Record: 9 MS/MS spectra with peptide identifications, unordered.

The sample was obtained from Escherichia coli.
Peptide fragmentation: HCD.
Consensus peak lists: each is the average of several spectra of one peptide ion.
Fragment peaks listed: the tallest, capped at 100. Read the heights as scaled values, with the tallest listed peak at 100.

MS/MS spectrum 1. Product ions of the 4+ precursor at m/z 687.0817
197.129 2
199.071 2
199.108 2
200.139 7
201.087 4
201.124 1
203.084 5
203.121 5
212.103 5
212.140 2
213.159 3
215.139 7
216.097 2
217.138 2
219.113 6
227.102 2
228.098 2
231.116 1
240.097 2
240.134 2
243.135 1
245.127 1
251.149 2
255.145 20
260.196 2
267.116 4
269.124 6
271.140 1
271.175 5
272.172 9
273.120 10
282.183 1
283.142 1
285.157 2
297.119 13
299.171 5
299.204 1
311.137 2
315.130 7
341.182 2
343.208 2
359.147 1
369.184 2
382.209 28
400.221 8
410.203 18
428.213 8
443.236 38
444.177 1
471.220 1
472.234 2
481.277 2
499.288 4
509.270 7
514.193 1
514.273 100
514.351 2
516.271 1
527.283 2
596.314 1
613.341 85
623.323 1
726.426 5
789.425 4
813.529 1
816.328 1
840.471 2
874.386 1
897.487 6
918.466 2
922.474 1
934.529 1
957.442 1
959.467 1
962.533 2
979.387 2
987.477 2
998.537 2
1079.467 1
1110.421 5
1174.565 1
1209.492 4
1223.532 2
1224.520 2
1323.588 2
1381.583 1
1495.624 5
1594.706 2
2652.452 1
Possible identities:
1. E(-18.01)AGGIVSDFTGGHNYM(+15.99)LTGNIVAGNPR - 99%
Mods: cyclisation to pyroglutamate on E1 and oxidation on M16; Elemental formula: C118H181N35O39S
Fragment matches: 272.172 -> y2, 443.236 -> y4, 514.273 -> y5, 613.341 -> y6, 726.426 -> y7, 840.471 -> y8, 897.487 -> y9, 998.537 -> y10, 240.097 -> b3, 297.119 -> b4, 410.203 -> b5, 509.270 -> b6, 874.386 -> b17(2+), 255.145 -> y2-17, 369.184 -> y3-17, 212.103 -> a3, 269.124 -> a4, 382.209 -> a5, 481.277 -> a6, 197.129 -> int(LT-18), 213.159 -> int(IV), 215.139 -> int(LT), 216.097 -> int(TGG), 273.120 -> int(TGN), 285.157 -> int(GNI), 299.171 -> int(AGGI)

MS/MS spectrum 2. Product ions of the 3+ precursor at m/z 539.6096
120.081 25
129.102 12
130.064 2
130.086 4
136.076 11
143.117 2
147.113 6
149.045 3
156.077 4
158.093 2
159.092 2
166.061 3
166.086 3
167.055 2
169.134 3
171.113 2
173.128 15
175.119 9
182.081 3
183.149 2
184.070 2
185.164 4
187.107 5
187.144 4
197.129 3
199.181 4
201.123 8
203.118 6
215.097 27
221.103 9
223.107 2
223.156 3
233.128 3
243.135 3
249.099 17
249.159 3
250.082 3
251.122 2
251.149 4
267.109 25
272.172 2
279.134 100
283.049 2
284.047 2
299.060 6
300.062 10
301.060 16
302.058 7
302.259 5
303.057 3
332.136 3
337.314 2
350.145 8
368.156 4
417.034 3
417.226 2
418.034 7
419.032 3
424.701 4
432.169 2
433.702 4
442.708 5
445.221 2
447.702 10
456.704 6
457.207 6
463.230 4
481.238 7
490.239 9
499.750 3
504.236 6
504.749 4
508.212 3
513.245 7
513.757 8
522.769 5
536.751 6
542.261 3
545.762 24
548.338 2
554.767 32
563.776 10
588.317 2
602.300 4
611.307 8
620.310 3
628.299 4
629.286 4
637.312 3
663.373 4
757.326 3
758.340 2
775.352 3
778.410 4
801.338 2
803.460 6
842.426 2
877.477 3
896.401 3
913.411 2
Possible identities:
1. EHTLFM(+15.99)HLTLVPY - 99%
Mods: oxidation on M6; Elemental formula: C76H113N17O20S
Fragment matches: 182.081 -> y1, 279.134 -> y2, 417.226 -> y10(3+), 267.109 -> b2, 368.156 -> b3, 481.238 -> b4, 628.299 -> b5, 775.352 -> b6, 456.704 -> b7(2+), 513.245 -> b8(2+), 563.776 -> b9(2+), 620.310 -> b10(2+), 249.099 -> b2-18, 350.145 -> b3-18, 463.230 -> b4-18, 757.326 -> b6-18, 447.702 -> b7-18(2+), 504.236 -> b8-18(2+), 554.767 -> b9-18(2+), 611.307 -> b10-18(2+), 169.134 -> int(VP-28), 197.129 -> int(VP), 223.156 -> int(HL-28), 251.149 -> int(HL), 432.169 -> int(FM(+15.99)H), 120.081 -> imm F, 136.076 -> imm Y, 457.207 -> b7(2+)+i, 758.340 -> b6-18+i

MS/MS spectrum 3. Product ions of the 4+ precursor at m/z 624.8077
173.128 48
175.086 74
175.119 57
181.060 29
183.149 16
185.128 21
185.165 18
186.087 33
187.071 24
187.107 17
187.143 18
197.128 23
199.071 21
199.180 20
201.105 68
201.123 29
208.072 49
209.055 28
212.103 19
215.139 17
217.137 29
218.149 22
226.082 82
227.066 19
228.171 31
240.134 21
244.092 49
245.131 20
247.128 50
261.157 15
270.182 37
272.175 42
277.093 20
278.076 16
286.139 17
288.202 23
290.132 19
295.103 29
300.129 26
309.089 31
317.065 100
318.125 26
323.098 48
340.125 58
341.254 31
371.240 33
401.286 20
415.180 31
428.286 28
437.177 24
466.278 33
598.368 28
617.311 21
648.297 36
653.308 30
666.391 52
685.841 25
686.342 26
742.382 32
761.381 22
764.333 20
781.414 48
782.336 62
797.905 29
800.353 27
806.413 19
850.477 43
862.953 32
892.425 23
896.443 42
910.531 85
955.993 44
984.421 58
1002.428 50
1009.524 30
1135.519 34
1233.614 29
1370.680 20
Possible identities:
1. ENNPMWIQLHSHLDDSLYRK - 99%
Mods: none; Elemental formula: C110H166N32O33S
Fragment matches: 466.278 -> y3, 666.391 -> y5, 781.414 -> y6, 896.443 -> y7, 1009.524 -> y8, 1233.614 -> y10, 617.311 -> y10(2+), 1370.680 -> y11, 685.841 -> y11(2+), 742.382 -> y12(2+), 806.413 -> y13(2+), 862.953 -> y14(2+), 955.993 -> y15(2+), 244.092 -> b2, 797.905 -> y13-17(2+), 226.082 -> b2-18, 227.066 -> b2-17, 340.125 -> b3-18, 437.177 -> b4-18, 415.180 -> int(PMW), 686.342 -> y11(2+)+i

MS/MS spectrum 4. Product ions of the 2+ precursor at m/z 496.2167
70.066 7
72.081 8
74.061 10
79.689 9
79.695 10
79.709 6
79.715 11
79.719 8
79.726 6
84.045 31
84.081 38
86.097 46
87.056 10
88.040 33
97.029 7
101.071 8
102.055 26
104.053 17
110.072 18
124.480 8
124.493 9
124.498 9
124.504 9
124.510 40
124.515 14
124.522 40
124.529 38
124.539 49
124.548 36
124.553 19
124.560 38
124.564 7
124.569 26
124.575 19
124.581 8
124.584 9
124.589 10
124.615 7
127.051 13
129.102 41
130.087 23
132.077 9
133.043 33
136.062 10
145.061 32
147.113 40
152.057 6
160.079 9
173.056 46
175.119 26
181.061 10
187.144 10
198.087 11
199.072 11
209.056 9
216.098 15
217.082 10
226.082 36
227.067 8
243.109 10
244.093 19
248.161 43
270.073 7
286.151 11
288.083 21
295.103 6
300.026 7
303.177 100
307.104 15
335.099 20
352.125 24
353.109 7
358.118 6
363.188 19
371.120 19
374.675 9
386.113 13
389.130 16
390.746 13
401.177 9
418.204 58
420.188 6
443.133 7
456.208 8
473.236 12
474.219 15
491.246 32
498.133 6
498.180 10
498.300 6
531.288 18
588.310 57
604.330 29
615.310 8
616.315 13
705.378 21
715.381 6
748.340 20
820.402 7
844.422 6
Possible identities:
1. ENC(+57.02)GIDQR - 99%
Mods: carbamidomethylation on C3; Elemental formula: C37H62N14O16S
Fragment matches: 175.119 -> y1, 303.177 -> y2, 418.204 -> y3, 531.288 -> y4, 588.310 -> y5, 748.340 -> y6, 374.675 -> y6(2+), 244.093 -> b2, 286.151 -> y2-17, 401.177 -> y3-17, 226.082 -> b2-18, 227.067 -> b2-17, 386.113 -> b3-18, 443.133 -> b4-18, 102.055 -> a1, 216.098 -> a2, 84.045 -> imm E-18, 86.097 -> imm L/I, 87.056 -> imm N, 88.040 -> imm D, 101.071 -> imm Q, 133.043 -> imm C(cam)

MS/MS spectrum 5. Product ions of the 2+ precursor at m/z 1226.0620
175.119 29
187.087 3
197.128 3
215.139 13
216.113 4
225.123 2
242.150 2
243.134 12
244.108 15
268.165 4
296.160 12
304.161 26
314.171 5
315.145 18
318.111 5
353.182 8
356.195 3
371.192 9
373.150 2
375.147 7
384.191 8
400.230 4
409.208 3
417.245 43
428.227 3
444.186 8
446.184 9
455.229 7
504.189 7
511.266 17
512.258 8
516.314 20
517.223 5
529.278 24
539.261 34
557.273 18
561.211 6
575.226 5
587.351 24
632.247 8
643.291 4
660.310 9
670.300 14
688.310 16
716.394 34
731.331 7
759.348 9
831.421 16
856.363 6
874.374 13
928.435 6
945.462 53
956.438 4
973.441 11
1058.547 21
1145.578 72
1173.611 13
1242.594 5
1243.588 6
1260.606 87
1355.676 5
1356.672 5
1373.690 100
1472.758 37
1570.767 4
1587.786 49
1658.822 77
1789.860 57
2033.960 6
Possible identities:
1. ELAGWM(+15.99)C(+57.02)DVLDSINDEAVIER - 99%
Mods: oxidation on M6 and carbamidomethylation on C7; Elemental formula: C103H163N27O38S2
Fragment matches: 175.119 -> y1, 304.161 -> y2, 417.245 -> y3, 516.314 -> y4, 587.351 -> y5, 716.394 -> y6, 831.421 -> y7, 945.462 -> y8, 1058.547 -> y9, 1145.578 -> y10, 1260.606 -> y11, 1373.690 -> y12, 1472.758 -> y13, 1587.786 -> y14, 243.134 -> b2, 314.171 -> b3, 371.192 -> b4, 557.273 -> b5, 928.435 -> y8-17, 1242.594 -> y11-18, 1243.588 -> y11-17, 1355.676 -> y12-18, 1356.672 -> y12-17, 1570.767 -> y14-17, 225.123 -> b2-18, 296.160 -> b3-18, 353.182 -> b4-18, 539.261 -> b5-18, 215.139 -> a2, 529.278 -> a5, 216.113 -> int(GW-28), 242.150 -> int(LAG), 244.108 -> int(GW), 315.145 -> int(AGW), 428.227 -> int(LAGW)

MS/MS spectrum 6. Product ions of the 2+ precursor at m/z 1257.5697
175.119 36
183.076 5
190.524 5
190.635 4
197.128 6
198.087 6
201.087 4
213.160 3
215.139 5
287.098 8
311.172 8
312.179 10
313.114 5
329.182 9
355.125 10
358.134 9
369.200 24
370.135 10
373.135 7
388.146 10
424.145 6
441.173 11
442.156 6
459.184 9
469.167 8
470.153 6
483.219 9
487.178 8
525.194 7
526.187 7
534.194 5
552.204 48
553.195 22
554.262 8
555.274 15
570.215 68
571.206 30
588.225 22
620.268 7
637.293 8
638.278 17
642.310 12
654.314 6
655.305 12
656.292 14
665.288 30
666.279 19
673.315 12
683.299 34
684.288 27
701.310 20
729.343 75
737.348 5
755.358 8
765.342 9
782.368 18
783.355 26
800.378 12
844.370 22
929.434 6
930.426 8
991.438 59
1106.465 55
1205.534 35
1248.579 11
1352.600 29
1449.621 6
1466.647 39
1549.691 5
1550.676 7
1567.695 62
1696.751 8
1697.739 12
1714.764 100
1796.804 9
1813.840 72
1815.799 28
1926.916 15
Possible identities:
1. EAGDNTIVFTNFVDFDSSWGHR - 99%
Mods: none; Elemental formula: C112H156N30O37
Fragment matches: 175.119 -> y1, 312.179 -> y2, 369.200 -> y3, 555.274 -> y4, 642.310 -> y5, 729.343 -> y6, 844.370 -> y7, 991.438 -> y8, 1106.465 -> y9, 1205.534 -> y10, 1352.600 -> y11, 1466.647 -> y12, 1567.695 -> y13, 1714.764 -> y14, 1813.840 -> y15, 1926.916 -> y16, 201.087 -> b2, 373.135 -> b4, 487.178 -> b5, 588.225 -> b6, 701.310 -> b7, 800.378 -> b8, 1449.621 -> y12-17, 1549.691 -> y13-18, 1550.676 -> y13-17, 1696.751 -> y14-18, 1697.739 -> y14-17, 1796.804 -> y15-17, 183.076 -> b2-18, 355.125 -> b4-18, 469.167 -> b5-18, 470.153 -> b5-17, 570.215 -> b6-18, 683.299 -> b7-18, 684.288 -> b7-17, 782.368 -> b8-18, 783.355 -> b8-17, 929.434 -> b9-18, 930.426 -> b9-17, 459.184 -> a5, 673.315 -> a7, 197.128 -> int(TI-18), 213.160 -> int(IV), 215.139 -> int(TI), 287.098 -> int(GDN), 311.172 -> int(NTI-18), 329.182 -> int(NTI), 358.134 -> int(AGDN), 388.146 -> int(GDNT)

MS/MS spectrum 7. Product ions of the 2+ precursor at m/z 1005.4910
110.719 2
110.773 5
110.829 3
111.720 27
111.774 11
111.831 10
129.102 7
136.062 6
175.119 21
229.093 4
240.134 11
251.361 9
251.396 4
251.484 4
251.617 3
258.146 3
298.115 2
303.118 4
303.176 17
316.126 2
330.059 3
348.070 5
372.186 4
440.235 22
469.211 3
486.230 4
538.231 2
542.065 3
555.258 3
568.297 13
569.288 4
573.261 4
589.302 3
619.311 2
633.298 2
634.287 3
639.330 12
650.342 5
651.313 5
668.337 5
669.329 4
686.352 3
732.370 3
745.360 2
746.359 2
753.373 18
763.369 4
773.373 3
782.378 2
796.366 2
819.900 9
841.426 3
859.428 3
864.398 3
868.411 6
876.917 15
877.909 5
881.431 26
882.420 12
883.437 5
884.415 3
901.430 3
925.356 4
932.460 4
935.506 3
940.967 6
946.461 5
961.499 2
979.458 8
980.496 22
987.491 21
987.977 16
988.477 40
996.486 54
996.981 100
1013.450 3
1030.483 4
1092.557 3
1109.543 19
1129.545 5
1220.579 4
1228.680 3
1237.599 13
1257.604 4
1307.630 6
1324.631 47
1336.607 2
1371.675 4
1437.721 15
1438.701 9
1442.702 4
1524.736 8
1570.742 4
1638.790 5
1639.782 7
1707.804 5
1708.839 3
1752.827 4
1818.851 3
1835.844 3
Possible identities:
1. EKNNSLSQEVQNAQHQR - 99%
Mods: none; Elemental formula: C80H132N30O31
Fragment matches: 175.119 -> y1, 303.176 -> y2, 440.235 -> y3, 568.297 -> y4, 639.330 -> y5, 753.373 -> y6, 881.431 -> y7, 980.496 -> y8, 1109.543 -> y9, 1237.599 -> y10, 619.311 -> y10(2+), 1324.631 -> y11, 1437.721 -> y12, 1524.736 -> y13, 1638.790 -> y14, 819.900 -> y14(2+), 1752.827 -> y15, 876.917 -> y15(2+), 940.967 -> y16(2+), 258.146 -> b2, 372.186 -> b3, 486.230 -> b4, 573.261 -> b5, 686.352 -> b6, 773.373 -> b7, 901.430 -> b8, 1030.483 -> b9, 1129.545 -> b10, 1257.604 -> b11, 1442.702 -> b13, 1570.742 -> b14, 1707.804 -> b15, 1835.844 -> b16, 864.398 -> y7-17, 1220.579 -> y10-17, 868.411 -> y15-17(2+), 932.460 -> y16-17(2+), 240.134 -> b2-18, 668.337 -> b6-18, 883.437 -> b8-18, 884.415 -> b8-17, 1013.450 -> b9-17, 1818.851 -> b16-17, 996.486 -> p-18(2+), 996.981 -> p-17(2+), 229.093 -> int(NN), 298.115 -> int(NNS-18), 316.126 -> int(NNS), 669.329 -> b6-18+i, 882.420 -> y7+i, 1438.701 -> y12+i, 1639.782 -> y14+i

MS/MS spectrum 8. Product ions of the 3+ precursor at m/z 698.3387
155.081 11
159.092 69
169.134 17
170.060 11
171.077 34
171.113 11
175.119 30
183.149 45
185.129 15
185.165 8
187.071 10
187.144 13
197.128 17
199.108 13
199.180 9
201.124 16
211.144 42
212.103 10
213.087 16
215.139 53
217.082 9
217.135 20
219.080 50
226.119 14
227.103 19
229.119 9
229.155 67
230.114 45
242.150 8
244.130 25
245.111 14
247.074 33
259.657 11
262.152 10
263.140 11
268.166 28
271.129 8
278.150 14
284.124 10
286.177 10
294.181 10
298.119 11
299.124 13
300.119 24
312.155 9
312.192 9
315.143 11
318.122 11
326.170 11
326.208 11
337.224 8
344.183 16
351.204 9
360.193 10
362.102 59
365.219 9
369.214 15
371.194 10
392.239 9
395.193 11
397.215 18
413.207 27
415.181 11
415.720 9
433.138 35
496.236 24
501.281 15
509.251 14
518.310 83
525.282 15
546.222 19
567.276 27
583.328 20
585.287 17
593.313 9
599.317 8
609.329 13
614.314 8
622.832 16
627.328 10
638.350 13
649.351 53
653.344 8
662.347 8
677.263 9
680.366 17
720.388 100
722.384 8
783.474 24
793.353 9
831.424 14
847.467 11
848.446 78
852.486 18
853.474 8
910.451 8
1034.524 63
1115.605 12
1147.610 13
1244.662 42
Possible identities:
1. DMDALMATPLWQAMPFVR - 99%
Mods: none; Elemental formula: C94H145N23O25S3
Fragment matches: 175.119 -> y1, 518.310 -> y4, 259.657 -> y4(2+), 649.351 -> y5, 720.388 -> y6, 848.446 -> y7, 1034.524 -> y8, 1147.610 -> y9, 1244.662 -> y10, 622.832 -> y10(2+), 247.074 -> b2, 362.102 -> b3, 433.138 -> b4, 546.222 -> b5, 677.263 -> b6, 501.281 -> y4-17, 831.424 -> y7-17, 509.251 -> y8-17(2+), 219.080 -> a2, 294.181 -> int(TPL-18), 312.192 -> int(TPL), 525.282 -> int(PLWQ), 159.092 -> imm W

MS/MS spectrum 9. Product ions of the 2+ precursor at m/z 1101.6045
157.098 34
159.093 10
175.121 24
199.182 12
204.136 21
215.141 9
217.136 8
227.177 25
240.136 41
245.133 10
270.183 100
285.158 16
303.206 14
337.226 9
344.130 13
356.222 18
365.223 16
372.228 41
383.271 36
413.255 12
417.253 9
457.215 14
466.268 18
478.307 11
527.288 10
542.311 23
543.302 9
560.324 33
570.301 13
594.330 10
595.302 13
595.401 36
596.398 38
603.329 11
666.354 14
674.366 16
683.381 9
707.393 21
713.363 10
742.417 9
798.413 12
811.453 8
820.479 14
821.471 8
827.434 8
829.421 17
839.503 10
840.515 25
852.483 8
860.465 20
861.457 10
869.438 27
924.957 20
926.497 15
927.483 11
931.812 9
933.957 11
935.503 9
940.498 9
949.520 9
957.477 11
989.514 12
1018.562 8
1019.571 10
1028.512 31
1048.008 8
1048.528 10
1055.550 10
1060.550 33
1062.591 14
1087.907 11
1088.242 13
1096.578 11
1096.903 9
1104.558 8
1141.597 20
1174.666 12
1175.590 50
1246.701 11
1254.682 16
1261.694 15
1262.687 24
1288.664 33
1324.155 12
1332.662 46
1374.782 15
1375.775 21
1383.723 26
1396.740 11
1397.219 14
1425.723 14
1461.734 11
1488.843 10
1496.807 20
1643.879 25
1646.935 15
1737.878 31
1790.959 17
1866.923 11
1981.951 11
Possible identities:
1. EGISGLGTLLSGVYIELQPGAK - 90%
Mods: none; Elemental formula: C99H164N24O32
Fragment matches: 372.228 -> y4, 742.417 -> y7, 1018.562 -> y9, 1174.666 -> y11, 1261.694 -> y12, 1374.782 -> y13, 1019.571 -> y9+i, 1375.775 -> y13+i